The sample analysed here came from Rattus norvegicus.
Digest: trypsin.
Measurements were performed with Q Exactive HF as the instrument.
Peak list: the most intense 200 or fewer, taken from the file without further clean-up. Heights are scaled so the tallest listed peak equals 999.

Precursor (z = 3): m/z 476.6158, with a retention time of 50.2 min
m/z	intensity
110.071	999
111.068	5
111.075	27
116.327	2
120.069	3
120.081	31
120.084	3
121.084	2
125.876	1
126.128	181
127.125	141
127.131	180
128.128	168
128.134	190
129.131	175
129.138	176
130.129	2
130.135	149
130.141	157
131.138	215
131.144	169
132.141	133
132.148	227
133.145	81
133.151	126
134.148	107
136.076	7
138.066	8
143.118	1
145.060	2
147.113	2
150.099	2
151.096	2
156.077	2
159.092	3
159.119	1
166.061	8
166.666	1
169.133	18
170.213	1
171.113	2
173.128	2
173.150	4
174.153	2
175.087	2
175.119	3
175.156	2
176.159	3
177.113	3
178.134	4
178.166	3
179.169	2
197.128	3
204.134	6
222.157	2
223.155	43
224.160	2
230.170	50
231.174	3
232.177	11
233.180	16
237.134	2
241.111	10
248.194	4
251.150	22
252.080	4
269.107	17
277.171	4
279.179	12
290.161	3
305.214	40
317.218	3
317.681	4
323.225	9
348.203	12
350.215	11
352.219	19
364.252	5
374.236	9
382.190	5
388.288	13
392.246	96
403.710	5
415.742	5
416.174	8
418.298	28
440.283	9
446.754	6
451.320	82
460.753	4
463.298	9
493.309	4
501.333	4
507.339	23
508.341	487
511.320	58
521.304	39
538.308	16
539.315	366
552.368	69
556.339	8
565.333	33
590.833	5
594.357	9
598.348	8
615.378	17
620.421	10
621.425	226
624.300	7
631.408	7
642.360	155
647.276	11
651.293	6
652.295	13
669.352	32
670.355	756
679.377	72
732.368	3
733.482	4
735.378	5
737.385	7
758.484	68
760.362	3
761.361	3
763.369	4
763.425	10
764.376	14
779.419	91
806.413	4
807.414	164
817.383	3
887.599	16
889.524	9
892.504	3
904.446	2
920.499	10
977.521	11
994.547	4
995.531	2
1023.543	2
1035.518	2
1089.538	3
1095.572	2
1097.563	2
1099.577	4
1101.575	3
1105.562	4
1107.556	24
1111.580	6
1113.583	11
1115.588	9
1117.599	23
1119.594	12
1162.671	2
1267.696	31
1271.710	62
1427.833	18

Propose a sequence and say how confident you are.
* (+304.21)-SFMHIGK(+304.21) (confidence 99%)

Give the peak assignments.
{"451.320": "y1", "508.341": "y2", "621.425": "y3", "758.484": "y4", "889.524": "y5", "392.246": "b1", "539.315": "b2", "670.355": "b3", "807.414": "b4", "920.499": "b5", "460.753": "b5 2+", "977.521": "b6", "521.304": "b2-H2O", "364.252": "a1", "511.320": "a2", "642.360": "a3", "779.419": "a4", "892.504": "a5", "1427.833": "p", "143.118": "int(IG-CO)", "171.113": "int(IG)", "223.155": "int(HI-CO)", "241.111": "int(MH-CO)", "251.150": "int(HI)", "269.107": "int(MH)", "382.190": "int(MHI)", "416.174": "int(FMH)", "110.071": "H immonium", "120.081": "F immonium", "305.214": "intact tag", "126.128": "reporter", "127.125": "reporter", "127.131": "reporter", "128.128": "reporter", "128.134": "reporter", "129.131": "reporter", "129.138": "reporter", "130.129": "reporter", "130.135": "reporter", "130.141": "reporter", "131.138": "reporter", "131.144": "reporter", "132.141": "reporter", "132.148": "reporter", "133.145": "reporter", "133.151": "reporter", "134.148": "reporter", "111.075": "H immonium iso1", "121.084": "F immonium iso1", "224.160": "int(HI-CO) iso1"}

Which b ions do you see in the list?
b1, b2, b3, b4, b5 and b6.

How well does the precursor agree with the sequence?
The computed m/z is 476.6157; the error is therefore +0.3 ppm.